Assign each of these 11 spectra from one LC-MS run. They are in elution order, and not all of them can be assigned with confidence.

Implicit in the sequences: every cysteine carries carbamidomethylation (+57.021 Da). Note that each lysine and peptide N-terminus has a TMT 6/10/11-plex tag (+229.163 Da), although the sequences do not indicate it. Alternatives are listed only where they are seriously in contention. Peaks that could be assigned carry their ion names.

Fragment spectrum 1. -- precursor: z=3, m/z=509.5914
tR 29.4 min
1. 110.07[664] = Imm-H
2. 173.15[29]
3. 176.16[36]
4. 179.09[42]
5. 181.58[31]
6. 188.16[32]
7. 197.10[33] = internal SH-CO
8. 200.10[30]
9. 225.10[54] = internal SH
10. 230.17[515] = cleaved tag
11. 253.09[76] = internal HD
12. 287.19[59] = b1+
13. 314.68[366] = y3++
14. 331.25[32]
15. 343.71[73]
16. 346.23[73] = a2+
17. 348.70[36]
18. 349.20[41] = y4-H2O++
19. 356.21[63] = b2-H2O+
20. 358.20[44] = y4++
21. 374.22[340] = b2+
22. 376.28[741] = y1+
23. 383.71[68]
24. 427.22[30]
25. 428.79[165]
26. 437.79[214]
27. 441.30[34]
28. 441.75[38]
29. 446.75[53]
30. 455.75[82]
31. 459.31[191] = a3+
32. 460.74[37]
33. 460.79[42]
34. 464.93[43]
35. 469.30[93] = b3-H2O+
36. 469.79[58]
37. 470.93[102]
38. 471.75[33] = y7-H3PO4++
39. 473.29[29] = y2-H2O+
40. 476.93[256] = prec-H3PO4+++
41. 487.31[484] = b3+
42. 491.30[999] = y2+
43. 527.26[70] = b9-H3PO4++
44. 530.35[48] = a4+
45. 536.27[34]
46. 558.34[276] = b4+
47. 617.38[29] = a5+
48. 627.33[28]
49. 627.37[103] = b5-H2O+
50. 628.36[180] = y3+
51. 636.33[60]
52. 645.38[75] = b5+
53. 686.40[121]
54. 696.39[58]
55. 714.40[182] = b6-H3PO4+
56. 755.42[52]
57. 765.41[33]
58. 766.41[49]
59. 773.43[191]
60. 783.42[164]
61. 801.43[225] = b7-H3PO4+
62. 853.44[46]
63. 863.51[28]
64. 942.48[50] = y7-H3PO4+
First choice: GSIASS[+79.9663]SHDK
Confidence: 65%
Could also be: GSIASSS[+79.9663]HDK [15%]; GSIAS[+79.9663]SSHDK [15%]

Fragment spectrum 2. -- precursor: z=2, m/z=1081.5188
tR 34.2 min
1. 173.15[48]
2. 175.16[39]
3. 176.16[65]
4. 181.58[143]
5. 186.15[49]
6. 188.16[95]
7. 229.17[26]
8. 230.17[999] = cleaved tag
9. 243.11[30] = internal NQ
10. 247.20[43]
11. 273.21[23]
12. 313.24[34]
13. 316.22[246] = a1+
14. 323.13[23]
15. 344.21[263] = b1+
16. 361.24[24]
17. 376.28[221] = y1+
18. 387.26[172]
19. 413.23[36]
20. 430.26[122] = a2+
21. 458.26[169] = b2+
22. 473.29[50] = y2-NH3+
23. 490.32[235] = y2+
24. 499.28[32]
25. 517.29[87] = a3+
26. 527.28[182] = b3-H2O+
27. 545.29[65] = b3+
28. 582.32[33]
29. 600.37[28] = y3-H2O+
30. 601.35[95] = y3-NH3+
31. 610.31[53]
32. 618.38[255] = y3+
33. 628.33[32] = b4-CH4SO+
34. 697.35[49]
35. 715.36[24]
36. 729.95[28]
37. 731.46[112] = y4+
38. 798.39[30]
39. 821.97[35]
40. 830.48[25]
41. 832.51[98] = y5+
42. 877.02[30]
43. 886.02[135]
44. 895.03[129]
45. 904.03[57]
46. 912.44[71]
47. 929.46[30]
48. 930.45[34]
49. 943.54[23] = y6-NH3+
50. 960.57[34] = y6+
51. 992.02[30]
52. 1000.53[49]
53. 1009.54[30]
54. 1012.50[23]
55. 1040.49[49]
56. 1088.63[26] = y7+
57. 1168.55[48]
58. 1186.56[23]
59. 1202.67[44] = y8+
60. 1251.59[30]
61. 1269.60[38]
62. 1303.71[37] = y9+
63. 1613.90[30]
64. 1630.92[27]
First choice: NNSM[+15.9949]S[+79.9663]TNQQTIQNK
Confidence: 80%
Could also be: NNS[+79.9663]M[+15.9949]STNQQTIQNK [15%]

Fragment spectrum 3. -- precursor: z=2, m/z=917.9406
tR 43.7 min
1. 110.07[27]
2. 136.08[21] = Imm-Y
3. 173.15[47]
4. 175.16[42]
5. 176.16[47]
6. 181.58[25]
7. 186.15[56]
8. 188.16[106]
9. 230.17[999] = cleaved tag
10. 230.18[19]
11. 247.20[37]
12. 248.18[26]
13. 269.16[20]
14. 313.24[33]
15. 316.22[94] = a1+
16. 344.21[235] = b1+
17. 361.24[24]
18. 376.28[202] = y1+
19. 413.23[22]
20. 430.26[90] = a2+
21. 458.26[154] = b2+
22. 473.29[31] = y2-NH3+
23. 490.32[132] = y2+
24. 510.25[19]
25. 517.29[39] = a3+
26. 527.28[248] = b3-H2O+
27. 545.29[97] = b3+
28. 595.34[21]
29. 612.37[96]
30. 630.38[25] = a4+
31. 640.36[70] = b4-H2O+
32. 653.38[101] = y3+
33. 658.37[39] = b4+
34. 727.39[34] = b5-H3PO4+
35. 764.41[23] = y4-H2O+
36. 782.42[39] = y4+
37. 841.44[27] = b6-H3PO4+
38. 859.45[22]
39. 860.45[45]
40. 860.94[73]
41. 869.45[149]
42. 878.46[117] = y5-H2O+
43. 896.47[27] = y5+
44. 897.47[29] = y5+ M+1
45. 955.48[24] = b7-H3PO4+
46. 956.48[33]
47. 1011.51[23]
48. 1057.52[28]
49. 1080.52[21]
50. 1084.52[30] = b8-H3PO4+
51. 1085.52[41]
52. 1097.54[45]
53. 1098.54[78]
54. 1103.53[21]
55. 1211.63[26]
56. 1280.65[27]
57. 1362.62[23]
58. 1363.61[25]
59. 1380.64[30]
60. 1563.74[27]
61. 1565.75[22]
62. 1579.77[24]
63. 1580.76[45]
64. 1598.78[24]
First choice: NNSIS[+79.9663]NNEYNK
Confidence: 55%
Could also be: NNS[+79.9663]ISNNEYNK [40%]

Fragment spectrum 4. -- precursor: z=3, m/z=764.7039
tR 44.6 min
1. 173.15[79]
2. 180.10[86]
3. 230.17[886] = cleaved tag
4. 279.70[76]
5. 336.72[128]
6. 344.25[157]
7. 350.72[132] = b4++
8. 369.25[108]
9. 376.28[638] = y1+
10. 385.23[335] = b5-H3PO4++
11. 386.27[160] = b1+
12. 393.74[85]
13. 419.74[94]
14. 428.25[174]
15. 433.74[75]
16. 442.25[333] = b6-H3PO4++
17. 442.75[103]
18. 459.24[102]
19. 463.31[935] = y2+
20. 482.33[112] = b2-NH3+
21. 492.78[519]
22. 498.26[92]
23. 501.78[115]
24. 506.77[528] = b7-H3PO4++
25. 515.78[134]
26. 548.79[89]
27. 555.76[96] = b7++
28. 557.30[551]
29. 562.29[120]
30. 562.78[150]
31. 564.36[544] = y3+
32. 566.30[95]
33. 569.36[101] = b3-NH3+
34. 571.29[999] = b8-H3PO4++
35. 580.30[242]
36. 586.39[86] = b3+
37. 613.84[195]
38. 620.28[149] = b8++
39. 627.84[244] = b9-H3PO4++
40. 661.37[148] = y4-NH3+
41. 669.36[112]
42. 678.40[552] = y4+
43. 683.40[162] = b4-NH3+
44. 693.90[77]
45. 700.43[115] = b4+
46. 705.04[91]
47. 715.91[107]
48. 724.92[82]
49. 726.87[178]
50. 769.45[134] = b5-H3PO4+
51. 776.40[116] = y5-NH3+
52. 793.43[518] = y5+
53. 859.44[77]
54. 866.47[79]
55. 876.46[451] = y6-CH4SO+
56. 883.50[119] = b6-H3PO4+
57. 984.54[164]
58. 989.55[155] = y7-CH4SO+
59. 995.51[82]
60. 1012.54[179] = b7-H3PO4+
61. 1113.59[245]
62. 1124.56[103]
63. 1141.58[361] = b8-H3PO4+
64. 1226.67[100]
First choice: RLSNS[+79.9663]NEELM[+15.9949]DNTSK
Confidence: 99%
Share of listed intensity explained: 65%; Backbone bonds with an ion: 10 of 14

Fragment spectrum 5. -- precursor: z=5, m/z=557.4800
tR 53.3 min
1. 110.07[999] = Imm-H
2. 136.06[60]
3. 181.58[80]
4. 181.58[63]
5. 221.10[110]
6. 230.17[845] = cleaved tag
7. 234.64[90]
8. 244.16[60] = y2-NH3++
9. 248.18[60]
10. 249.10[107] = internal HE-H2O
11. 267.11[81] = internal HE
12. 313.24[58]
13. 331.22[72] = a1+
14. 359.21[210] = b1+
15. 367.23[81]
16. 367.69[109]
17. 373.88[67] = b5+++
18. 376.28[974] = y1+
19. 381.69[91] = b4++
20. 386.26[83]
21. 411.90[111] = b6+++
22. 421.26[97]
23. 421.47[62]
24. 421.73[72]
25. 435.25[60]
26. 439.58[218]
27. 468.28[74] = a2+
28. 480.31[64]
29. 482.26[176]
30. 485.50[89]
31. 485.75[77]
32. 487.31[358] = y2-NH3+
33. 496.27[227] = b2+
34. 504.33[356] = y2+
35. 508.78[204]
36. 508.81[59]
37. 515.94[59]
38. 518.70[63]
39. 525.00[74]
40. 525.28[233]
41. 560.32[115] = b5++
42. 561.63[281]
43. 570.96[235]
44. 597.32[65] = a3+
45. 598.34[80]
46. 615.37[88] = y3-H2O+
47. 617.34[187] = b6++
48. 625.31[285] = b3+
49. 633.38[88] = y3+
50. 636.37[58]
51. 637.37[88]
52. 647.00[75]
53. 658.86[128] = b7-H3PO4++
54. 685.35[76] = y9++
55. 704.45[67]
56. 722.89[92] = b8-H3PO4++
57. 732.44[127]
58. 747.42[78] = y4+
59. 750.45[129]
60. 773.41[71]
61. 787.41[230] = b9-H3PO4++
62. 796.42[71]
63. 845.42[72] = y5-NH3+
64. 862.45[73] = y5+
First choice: EHEHKNT[+79.9663]QEHIDNEQK
Confidence: 99%
Share of listed intensity explained: 63%; Backbone bonds with an ion: 12 of 15

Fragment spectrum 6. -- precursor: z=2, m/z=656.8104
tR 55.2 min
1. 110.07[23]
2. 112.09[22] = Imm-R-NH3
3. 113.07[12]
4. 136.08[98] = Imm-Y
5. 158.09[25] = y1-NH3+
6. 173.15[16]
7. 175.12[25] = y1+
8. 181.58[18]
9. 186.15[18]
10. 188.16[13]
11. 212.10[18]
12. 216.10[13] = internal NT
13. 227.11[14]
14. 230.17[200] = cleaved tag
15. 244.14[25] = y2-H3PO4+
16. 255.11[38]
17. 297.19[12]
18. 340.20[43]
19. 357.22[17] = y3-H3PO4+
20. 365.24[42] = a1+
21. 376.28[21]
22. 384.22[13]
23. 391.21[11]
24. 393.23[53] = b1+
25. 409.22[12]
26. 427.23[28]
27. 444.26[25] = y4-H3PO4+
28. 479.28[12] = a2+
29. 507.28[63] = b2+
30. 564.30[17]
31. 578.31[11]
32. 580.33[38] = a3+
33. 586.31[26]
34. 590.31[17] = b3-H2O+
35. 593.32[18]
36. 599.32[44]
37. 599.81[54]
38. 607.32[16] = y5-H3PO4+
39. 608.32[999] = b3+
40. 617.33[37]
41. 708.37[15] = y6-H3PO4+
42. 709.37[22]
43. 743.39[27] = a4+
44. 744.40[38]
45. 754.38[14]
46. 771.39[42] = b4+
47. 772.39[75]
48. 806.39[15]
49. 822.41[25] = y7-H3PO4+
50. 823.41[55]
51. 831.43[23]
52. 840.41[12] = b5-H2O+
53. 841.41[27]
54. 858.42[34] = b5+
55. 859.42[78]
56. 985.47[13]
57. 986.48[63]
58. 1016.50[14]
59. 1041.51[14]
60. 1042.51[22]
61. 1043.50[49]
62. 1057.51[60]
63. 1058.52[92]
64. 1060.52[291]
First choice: YNTYSIS[+79.9663]R
Confidence: 99%
Share of listed intensity explained: 55%; Backbone bonds with an ion: 6 of 7

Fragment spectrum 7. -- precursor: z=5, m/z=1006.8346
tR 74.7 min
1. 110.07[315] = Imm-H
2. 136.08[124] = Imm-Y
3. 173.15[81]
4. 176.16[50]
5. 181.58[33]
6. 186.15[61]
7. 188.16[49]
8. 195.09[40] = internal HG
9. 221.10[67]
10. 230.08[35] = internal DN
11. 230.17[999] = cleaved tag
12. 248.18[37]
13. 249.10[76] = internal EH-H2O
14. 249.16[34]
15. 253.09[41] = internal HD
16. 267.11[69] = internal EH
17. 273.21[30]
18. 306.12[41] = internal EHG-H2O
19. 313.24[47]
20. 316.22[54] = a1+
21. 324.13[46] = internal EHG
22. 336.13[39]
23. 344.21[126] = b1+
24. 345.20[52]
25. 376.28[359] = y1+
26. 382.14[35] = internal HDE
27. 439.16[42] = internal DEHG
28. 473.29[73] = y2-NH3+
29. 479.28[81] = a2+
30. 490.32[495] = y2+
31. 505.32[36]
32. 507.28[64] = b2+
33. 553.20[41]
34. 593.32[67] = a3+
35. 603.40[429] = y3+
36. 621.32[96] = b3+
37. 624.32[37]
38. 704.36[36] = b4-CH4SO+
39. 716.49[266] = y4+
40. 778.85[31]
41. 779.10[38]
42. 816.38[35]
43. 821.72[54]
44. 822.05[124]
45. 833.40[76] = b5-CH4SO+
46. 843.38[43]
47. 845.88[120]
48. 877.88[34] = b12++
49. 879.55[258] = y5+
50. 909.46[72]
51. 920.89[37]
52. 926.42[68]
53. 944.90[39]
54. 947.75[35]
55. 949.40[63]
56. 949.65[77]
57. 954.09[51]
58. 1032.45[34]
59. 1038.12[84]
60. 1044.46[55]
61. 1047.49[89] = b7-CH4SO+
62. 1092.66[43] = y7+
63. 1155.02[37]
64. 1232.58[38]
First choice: NYNM[+15.9949]EVDRNEEDNKGEDES[+79.9663]DT[+79.9663]HDEHGEDNVYLLNK
Confidence: 90%
Share of listed intensity explained: 71%; Backbone bonds with an ion: 10 of 34

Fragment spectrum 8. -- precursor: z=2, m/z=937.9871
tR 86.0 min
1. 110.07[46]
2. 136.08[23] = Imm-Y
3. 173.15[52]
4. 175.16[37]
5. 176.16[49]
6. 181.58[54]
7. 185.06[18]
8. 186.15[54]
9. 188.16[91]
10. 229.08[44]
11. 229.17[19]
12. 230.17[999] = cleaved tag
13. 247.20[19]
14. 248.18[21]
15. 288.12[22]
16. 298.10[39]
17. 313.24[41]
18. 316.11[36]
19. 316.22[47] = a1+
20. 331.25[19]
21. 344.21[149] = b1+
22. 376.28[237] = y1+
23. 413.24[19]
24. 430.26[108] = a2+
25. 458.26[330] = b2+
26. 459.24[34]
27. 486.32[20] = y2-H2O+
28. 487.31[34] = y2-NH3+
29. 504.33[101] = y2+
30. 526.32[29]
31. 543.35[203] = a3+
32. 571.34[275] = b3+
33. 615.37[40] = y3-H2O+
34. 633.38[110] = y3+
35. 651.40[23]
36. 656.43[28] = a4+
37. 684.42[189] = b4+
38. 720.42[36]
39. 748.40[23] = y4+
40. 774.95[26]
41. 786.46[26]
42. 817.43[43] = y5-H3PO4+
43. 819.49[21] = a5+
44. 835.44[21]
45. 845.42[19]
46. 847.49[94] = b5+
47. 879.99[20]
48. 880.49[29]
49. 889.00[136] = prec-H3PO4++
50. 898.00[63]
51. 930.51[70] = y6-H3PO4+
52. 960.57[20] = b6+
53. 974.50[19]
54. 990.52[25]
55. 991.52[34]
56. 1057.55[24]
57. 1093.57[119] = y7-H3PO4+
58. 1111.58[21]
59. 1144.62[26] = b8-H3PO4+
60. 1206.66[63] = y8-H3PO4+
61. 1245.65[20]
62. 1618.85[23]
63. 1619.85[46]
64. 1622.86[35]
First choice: NNIIYIS[+79.9663]DEQK
Confidence: 99%
Share of listed intensity explained: 74%; Backbone bonds with an ion: 10 of 10

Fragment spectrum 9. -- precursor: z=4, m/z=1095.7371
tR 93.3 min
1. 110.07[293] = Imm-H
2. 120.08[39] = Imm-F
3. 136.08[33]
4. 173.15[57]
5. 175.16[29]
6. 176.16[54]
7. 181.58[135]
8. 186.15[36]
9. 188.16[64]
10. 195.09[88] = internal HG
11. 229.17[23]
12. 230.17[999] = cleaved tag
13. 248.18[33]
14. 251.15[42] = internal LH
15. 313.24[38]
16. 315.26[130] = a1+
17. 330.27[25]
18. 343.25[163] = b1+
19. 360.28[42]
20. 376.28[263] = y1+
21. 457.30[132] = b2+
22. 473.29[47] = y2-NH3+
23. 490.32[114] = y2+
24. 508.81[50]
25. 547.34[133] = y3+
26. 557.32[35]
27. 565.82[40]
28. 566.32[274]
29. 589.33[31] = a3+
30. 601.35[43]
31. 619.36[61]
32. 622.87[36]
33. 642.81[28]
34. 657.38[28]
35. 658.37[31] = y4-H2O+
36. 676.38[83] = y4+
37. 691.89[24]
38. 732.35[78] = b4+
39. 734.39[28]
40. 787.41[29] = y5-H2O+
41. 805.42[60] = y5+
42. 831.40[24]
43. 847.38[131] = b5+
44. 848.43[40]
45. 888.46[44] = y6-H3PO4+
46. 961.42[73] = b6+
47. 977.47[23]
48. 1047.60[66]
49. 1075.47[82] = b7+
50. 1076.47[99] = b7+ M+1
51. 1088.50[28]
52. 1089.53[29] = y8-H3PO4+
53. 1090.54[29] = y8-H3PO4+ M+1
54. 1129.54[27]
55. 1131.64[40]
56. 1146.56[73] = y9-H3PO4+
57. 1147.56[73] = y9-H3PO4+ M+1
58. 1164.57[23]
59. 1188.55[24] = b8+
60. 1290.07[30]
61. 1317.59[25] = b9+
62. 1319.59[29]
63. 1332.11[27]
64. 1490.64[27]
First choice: INCDDNNLEGDS[+79.9663]FNVANRNDSIVLHGSNT[+79.9663]EEGNK
Confidence: 40%
Could also be: INCDDNNLEGDSFNVANRNDS[+79.9663]IVLHGSNT[+79.9663]EEGNK [25%]; INCDDNNLEGDS[+79.9663]FNVANRNDSIVLHGS[+79.9663]NTEEGNK [15%]; INCDDNNLEGDSFNVANRNDS[+79.9663]IVLHGS[+79.9663]NTEEGNK [10%]

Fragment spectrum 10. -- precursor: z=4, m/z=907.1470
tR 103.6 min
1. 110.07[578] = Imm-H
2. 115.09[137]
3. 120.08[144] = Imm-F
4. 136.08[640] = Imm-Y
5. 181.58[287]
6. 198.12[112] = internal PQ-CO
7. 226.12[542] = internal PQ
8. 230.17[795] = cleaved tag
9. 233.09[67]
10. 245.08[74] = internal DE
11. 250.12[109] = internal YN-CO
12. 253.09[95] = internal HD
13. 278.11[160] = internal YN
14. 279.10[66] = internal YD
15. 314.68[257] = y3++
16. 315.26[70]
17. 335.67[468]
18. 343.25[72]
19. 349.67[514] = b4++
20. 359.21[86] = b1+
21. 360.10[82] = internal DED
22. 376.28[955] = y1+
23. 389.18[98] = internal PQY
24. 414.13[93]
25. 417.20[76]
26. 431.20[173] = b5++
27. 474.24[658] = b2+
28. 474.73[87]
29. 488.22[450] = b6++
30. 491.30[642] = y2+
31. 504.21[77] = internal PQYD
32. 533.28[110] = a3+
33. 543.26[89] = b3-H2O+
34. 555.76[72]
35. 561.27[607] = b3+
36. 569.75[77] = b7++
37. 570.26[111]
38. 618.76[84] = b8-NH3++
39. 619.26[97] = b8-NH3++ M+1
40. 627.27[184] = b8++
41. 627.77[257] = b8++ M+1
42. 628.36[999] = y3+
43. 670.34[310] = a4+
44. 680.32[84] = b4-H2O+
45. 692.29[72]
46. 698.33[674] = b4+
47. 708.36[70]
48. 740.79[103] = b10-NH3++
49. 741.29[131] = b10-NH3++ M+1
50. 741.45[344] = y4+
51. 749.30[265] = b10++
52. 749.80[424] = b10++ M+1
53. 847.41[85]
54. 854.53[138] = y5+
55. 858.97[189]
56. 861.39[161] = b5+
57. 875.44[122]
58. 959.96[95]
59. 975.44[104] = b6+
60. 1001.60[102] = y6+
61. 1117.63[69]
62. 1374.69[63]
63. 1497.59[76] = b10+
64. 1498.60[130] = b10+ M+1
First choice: EDSHYNYDEDLPQYDS[+79.9663]NDDFLIHDK
Confidence: 60%
Could also be: EDSHYNYDEDLPQY[+79.9663]DSNDDFLIHDK [35%]

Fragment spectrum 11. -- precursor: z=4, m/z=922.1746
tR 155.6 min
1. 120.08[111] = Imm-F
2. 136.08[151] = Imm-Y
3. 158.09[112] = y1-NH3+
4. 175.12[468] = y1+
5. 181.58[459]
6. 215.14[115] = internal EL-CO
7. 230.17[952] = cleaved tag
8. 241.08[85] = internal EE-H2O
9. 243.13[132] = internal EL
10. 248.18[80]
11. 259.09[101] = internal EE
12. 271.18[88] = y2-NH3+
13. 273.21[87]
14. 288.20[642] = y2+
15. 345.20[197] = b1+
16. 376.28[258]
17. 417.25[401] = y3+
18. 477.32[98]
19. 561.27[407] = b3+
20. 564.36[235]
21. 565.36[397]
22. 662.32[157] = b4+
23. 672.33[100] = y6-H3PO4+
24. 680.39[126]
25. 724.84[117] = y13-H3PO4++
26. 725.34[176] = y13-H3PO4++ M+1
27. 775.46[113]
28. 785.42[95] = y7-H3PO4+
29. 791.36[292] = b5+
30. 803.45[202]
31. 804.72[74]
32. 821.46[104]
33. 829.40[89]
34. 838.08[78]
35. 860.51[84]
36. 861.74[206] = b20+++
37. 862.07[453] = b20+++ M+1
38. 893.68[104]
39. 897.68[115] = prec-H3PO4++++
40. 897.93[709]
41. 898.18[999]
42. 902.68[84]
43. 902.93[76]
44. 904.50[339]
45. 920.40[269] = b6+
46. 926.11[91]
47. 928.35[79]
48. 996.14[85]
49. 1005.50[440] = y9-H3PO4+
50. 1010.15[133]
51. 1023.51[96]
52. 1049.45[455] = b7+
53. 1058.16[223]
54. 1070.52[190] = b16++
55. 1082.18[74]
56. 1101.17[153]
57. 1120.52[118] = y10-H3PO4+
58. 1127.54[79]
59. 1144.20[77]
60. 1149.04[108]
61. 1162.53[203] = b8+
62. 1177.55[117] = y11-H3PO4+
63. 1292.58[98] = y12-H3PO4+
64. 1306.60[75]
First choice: DTDTEEELIEAFRVFDRDGDGYIS[+79.9663]ADELR
Confidence: 99%
Share of listed intensity explained: 55%; Backbone bonds with an ion: 12 of 28

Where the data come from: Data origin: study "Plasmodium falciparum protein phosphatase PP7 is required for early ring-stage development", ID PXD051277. The sample under study is from Plasmodium falciparum 3D7. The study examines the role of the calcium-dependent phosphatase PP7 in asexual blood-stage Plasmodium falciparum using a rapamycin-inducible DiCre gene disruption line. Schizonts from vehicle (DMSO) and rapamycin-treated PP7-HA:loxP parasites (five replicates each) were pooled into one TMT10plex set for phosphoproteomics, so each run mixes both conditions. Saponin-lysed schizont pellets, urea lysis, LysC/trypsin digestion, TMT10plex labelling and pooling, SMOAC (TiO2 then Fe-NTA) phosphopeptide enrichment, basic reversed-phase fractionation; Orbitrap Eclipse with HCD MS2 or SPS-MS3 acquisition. Recorded for this sample: strain: 3D7 DiCre PP7-HA:loxP; material: schizonts (saponin-lysed parasite pellet); medium: RPMI 1640 with Albumax II in human erythrocytes; extract: SMOAC phosphopeptide enrichment, basic reversed-phase fractionation; tmt channels: vehicle (DMSO) vs rapamycin-induced PP7 disruption, 5 each; fraction: fraction 4. Proteins were subjected to digestion with trypsin. These are HCD spectra acquired on Orbitrap Eclipse.